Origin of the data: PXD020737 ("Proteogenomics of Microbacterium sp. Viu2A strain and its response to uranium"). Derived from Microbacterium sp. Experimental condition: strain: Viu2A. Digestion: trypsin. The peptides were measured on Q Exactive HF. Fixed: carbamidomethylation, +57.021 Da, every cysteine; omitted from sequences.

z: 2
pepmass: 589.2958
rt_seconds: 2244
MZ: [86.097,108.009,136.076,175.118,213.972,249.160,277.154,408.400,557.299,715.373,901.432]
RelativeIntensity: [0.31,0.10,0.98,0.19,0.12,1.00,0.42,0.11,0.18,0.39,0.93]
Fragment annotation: 175.118 -> y1 +R | 557.299 -> y5 | 715.373 -> y7 +GT | 901.432 -> y9 +AD | 277.154 -> b2 +YI | 249.160 -> a2 | 86.097 -> imm(L/I) | 136.076 -> imm(Y)
Candidate sequences:
1) YIADGTPVADR (90%)
PTMs: none | Molecular formula: C51H80N14O18 | Theoretical neutral mass: 1176.5775 Da | Intensity explained: 93% | Cleavages seen: 4 of 10 | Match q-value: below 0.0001 | Stretches of unproven order: Y1-I2, A3-D4, G5-T6, P7-D10